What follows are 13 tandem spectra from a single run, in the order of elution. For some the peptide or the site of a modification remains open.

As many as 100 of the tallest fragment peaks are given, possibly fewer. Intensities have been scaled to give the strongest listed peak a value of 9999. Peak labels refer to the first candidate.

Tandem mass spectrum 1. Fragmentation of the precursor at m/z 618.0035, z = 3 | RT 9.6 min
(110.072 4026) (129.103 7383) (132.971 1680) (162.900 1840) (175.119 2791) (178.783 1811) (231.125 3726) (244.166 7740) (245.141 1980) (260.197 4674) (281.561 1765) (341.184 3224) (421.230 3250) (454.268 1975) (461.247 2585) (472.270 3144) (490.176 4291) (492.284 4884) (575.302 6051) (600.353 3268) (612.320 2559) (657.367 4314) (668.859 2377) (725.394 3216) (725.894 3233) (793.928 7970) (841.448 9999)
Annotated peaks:
immonium H	110.07
y1	175.12
y8(2+)	421.23
y16(3+)	575.30
y12(2+)	612.32
y6	657.37
y13(2+)	668.86
y14(2+)	725.39
y14(2+) iso1	725.89
y15(2+)	793.93
y8	841.45
Best match: KHHILTSGHPSPLSANR
How sure: probable
Precursor error: +1.2 ppm
Bonds covered: 8 of 16
Source protein: Uracil-DNA glycosylase (ung, F0RC81)
Position in protein: 179-195

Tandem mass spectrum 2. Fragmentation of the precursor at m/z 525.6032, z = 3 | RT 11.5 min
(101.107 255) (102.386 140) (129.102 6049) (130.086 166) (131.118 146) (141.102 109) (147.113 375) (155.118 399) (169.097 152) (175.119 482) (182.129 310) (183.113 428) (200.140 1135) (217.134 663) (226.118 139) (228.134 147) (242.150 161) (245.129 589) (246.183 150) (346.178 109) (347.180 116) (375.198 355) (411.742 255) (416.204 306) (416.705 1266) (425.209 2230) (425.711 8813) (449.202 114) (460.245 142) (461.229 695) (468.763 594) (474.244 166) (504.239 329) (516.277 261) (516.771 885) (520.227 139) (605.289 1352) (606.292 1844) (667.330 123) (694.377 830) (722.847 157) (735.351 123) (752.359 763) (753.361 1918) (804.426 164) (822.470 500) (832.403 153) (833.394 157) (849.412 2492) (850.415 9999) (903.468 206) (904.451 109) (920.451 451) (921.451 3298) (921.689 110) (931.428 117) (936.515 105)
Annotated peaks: none
Best match: not identified

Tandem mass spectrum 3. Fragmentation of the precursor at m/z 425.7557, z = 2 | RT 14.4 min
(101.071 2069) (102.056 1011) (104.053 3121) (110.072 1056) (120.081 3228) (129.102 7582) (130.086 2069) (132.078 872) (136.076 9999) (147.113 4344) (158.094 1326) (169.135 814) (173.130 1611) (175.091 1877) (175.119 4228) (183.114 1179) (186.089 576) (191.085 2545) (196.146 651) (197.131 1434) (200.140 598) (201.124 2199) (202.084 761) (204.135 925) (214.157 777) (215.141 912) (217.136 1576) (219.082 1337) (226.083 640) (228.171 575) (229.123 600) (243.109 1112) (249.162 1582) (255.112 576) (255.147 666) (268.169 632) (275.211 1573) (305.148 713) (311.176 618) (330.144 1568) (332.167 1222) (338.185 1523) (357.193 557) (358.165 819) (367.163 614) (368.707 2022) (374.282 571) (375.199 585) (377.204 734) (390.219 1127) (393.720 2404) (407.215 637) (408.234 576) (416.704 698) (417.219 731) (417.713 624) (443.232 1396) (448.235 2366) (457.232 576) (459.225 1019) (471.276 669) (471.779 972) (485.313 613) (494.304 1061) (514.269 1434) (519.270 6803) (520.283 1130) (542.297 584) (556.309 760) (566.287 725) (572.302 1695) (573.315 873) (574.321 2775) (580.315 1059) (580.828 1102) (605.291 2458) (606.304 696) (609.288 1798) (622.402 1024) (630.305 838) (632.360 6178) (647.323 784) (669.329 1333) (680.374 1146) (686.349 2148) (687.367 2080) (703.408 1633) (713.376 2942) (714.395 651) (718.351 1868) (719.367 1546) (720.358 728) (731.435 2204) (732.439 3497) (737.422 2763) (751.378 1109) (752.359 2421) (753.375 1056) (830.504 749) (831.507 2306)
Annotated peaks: none
Best match: unidentified

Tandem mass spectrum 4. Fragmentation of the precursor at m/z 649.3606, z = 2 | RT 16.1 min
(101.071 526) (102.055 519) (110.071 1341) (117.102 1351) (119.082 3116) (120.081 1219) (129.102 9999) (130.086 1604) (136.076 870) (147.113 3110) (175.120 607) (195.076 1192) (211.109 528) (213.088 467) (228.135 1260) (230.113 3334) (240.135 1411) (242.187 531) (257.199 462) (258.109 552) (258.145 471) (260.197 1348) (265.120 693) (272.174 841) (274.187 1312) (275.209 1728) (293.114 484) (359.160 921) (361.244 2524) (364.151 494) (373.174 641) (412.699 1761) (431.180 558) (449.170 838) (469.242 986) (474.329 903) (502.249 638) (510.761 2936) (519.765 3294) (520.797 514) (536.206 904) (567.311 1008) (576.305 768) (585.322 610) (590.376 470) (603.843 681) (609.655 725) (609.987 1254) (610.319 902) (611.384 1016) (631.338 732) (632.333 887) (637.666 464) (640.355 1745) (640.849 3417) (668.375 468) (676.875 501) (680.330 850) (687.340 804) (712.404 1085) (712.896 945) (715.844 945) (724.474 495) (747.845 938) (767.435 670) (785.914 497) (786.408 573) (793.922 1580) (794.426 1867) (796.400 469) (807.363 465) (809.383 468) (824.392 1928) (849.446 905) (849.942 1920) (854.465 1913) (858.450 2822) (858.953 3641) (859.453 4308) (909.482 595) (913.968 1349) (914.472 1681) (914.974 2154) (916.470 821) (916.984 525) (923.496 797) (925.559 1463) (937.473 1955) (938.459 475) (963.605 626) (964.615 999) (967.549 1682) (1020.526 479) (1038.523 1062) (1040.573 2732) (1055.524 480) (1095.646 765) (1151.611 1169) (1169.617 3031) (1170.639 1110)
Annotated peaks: none
Best match: unassigned

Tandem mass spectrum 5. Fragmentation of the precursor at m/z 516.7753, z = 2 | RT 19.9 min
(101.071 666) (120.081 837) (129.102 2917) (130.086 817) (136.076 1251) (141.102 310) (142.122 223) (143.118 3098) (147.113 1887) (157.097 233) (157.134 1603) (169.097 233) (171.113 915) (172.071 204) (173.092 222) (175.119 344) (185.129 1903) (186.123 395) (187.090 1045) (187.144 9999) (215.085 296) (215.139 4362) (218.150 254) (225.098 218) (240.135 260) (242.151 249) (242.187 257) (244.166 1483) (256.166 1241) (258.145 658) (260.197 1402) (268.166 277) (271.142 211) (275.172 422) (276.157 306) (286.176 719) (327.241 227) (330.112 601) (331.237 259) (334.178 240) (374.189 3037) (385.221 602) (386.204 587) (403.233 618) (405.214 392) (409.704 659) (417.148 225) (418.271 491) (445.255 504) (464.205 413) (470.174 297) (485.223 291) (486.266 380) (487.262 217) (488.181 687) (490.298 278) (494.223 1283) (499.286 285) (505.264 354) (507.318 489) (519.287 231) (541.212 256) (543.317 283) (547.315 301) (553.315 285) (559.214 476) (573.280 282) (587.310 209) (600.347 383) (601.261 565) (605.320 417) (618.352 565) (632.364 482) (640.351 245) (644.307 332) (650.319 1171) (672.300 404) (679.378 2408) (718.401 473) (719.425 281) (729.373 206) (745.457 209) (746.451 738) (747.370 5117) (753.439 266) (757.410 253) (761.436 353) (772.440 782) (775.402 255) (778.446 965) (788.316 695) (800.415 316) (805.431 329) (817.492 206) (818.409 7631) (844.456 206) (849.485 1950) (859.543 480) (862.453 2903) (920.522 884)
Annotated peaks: none
Best match: no reliable match
Part of the spectrum fits: LAAVYIQQK (2+), giving y1 147.11, b2 185.13, b3 256.17, y2 275.17, y3 403.23, y5 679.38, y6 778.45, y7 849.49, y8 920.52

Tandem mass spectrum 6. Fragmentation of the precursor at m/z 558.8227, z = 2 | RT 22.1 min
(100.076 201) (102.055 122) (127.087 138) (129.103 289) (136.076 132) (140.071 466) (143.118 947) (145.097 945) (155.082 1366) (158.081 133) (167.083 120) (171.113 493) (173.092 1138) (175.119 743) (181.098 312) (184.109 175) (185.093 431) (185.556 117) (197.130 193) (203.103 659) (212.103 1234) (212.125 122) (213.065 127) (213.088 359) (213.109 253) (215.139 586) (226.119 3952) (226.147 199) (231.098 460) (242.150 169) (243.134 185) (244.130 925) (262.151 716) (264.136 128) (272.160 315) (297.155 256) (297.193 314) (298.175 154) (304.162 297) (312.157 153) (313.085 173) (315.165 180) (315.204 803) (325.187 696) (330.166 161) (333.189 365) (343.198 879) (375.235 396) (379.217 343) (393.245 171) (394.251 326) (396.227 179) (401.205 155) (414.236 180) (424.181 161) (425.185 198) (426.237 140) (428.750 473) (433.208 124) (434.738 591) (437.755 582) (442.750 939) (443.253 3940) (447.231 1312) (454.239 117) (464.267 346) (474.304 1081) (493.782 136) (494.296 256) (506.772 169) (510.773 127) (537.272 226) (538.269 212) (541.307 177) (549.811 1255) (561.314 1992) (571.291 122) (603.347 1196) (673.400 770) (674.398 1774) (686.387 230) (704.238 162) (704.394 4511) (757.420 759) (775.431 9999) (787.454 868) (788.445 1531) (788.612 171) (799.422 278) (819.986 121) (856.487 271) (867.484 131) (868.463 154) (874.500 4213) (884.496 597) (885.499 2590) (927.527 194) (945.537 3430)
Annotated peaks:
a1	102.06
y1	175.12
a2	215.14
b2	243.13
y2	304.16
b3-18	312.16
b3	330.17
y7-18(2+)	428.75
y3	433.21
y7(2+)	437.76
b4	443.25
y8(2+)	494.30
prec-18(2+)	549.81
y7-18	856.49
y7	874.50
Best match: ELSLLKEER
How sure: possible
Probable co-eluting peptide: ATAVATEVLSR (2+), giving b2 173.09, b3 244.13, y2 262.15, b4 343.20, y3 375.24, b5 414.24, y4 474.30, y5 603.35, y6 704.39, y7 775.43, y9 945.54

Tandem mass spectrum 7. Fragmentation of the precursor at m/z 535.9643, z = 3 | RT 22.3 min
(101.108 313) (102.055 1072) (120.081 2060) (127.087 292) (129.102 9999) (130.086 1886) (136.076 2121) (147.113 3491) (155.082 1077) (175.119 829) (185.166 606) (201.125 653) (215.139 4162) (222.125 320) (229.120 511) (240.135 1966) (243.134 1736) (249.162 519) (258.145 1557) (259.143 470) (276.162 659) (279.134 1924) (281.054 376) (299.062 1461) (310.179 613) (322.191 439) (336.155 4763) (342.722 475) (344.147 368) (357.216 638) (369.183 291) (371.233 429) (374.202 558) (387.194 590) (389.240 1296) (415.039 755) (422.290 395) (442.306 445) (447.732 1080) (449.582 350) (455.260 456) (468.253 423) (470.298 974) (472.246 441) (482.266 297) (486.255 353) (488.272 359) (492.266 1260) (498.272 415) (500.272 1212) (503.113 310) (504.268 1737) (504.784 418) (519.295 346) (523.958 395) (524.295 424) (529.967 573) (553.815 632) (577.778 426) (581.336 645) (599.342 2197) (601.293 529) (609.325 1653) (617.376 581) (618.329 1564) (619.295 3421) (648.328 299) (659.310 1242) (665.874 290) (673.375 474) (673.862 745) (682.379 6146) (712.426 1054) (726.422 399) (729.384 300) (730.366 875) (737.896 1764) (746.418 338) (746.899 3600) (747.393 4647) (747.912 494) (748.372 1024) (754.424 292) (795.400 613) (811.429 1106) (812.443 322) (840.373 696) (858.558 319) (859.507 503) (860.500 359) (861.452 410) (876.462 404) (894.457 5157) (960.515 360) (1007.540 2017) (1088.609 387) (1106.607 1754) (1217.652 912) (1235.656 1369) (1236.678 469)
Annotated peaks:
immonium K	101.11
a1	102.06
y1-18	129.10
y1-17	130.09
immonium Y	136.08
y1	147.11
b2-18	240.14
b2	258.15
b3	371.23
y3	389.24
y4-18	470.30
b4-18	482.27
b4	500.27
prec-18(3+)	529.97
y9(2+)	553.82
b10(2+)	609.33
y10(2+)	618.33
b11(2+)	665.87
y7-18	812.44
y9-18	1088.61
y9	1106.61
b10	1217.65
y10	1235.66
Best match: EKIEYLNEVVLEK
How sure: possible

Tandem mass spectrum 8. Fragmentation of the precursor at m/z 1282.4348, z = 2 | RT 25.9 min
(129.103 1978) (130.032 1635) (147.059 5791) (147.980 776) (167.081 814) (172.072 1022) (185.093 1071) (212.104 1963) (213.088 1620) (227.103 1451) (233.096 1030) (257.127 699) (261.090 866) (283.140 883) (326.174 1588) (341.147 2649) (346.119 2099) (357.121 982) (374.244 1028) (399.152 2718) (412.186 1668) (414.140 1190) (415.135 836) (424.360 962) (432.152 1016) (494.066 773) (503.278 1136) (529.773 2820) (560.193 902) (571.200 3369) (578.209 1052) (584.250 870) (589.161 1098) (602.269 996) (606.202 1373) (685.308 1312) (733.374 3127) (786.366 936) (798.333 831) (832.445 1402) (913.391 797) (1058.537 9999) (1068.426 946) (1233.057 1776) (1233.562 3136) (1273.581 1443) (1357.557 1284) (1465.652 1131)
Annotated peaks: none
Best match: no peptide assigned

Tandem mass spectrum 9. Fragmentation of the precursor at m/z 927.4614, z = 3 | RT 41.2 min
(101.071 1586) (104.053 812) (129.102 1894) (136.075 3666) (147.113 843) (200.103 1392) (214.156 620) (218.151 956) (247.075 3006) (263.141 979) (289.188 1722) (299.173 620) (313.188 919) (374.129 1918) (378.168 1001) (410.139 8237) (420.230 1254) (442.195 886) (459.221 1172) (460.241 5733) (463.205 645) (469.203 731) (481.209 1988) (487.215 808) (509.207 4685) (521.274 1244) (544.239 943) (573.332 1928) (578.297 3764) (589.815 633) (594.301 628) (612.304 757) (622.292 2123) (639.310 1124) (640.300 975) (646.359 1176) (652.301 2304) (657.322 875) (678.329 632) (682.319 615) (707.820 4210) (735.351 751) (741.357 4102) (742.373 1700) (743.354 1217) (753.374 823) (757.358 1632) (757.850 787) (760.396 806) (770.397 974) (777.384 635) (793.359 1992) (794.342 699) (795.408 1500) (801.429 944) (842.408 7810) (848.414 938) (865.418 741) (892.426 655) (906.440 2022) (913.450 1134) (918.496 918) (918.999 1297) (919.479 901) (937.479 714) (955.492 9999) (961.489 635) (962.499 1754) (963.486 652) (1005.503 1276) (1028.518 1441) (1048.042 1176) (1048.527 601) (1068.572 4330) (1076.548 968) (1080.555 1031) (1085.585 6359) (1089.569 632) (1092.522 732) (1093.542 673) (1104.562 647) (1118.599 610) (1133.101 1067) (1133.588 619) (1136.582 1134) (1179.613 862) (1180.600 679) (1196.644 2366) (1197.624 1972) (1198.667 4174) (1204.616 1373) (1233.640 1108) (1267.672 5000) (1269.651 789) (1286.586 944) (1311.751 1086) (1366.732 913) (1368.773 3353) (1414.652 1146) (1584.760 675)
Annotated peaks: none
Best match: no confident match

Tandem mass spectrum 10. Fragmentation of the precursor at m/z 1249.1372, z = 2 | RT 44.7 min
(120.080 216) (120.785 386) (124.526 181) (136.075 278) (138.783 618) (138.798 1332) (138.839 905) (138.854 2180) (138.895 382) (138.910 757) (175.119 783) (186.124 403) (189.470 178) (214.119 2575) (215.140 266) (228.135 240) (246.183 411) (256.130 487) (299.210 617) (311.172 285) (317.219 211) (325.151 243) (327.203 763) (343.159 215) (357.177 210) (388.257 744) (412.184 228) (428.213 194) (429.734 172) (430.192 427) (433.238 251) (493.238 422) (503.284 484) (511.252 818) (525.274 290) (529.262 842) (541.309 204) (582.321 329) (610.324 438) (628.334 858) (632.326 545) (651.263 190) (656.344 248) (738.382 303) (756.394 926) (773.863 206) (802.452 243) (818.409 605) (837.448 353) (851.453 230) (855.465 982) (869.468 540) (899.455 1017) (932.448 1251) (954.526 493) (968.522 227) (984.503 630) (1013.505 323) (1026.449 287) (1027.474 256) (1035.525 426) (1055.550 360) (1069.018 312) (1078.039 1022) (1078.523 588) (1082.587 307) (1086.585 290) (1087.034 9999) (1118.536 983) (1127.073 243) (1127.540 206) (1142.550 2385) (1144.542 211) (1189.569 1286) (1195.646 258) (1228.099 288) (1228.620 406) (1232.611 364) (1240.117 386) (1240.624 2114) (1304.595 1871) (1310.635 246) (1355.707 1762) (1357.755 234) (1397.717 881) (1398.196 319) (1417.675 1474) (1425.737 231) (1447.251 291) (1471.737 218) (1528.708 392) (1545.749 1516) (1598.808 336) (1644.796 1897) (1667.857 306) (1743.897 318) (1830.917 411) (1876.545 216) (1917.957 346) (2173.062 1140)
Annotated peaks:
immonium Y	136.08
y1	175.12
b4	428.21
b5	541.31
b6-18	610.32
b6	628.33
y6	855.47
b8	899.46
y17(2+)	1035.53
b10	1142.55
prec-18(2+)	1240.12
prec-17(2+)	1240.62
y11	1355.71
y13	1598.81
Best match: ALNEISRDQDNMAALYQYLIR
How sure: likely
Probable co-eluting peptide: GGVIPGTSSVVQLDAWNWEDAAVK (2+), giving b3 214.12, y2 246.18, y3 317.22, b4 327.20, y4 388.26, y5 503.28, b7 582.32, y6 632.33, b9 756.39, y7 818.41, y8 932.45, b11 954.53, b12 1082.59, y10 1189.57, y11 1304.60, y12 1417.68, y14 1644.80, y20 2173.06

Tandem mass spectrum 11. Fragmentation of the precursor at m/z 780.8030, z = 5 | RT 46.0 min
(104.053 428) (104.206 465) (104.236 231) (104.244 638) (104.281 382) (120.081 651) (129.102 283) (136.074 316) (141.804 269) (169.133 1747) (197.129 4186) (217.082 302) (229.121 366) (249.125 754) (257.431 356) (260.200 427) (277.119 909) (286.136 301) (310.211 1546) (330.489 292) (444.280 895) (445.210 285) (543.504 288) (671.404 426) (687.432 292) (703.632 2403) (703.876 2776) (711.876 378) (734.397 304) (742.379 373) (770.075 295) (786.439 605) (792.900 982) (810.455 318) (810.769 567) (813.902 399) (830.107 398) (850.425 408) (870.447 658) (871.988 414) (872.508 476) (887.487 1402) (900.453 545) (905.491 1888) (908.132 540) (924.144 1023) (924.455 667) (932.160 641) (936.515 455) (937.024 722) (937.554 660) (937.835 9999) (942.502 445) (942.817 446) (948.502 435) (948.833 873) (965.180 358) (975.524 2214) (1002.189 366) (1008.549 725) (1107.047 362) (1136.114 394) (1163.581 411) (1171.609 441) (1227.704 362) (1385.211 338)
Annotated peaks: none
Best match: unassigned

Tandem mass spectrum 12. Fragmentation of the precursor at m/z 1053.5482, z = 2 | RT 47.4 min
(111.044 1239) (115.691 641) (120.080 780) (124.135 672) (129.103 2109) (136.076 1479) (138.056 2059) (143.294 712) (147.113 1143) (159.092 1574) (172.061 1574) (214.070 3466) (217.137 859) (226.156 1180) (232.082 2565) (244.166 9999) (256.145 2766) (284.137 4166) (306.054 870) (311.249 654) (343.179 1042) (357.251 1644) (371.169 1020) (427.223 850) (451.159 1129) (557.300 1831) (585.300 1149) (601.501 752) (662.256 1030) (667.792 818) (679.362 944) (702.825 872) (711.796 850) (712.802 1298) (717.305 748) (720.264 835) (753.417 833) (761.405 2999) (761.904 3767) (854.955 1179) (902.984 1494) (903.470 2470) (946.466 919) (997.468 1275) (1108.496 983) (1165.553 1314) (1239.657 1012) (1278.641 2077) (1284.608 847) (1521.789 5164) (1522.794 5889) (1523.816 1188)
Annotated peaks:
immonium F	120.08
y1-18	129.10
immonium Y	136.08
y1	147.11
immonium W	159.09
y2-18	226.16
y2	244.17
y3	357.25
internal SPW	371.17
b5	585.30
y14(2+)	761.41
y14(2+) iso1	761.90
y16(2+)	902.98
y17(2+)	946.47
y11	1239.66
b12-17	1284.61
y14	1521.79
y14 iso1	1522.79
Best match: ITSPWPNAESAFTYALIPK
How sure: probable
Precursor error: -0.7 ppm
Bonds covered: 7 of 18
Source protein: ABC-type transporter, periplasmic subunit (Celly_0154, F0RGG4)
Position in protein: 58-76

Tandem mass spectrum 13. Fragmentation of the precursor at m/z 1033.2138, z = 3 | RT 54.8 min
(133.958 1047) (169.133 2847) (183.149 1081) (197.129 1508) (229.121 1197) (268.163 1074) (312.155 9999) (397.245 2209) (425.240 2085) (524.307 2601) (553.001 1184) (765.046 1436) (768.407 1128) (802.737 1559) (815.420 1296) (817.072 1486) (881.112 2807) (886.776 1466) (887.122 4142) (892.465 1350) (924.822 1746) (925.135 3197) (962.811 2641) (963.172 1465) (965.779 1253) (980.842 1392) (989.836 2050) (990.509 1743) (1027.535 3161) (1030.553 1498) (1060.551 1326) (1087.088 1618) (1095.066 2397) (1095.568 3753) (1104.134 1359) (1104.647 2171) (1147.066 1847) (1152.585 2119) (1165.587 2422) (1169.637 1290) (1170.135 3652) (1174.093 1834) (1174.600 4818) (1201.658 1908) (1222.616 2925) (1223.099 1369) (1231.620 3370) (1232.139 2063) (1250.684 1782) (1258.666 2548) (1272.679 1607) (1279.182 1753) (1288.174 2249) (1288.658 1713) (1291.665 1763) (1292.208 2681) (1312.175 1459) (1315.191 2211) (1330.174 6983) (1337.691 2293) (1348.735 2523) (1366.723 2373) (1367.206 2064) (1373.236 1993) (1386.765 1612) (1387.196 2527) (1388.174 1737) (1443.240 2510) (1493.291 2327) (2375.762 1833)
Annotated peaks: none
Best match: unassigned

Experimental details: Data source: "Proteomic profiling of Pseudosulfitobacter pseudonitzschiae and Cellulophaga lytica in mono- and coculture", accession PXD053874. Organisms in this study: Cellulophaga lytica and Pseudosulfitobacter pseudonitzschiae. Sample conditions: material: cells from agar colonies; medium: RMAR agar (1.2% agar). The digest was prepared with trypsin. Data were collected with HCD fragmentation on Orbitrap Exploris 480.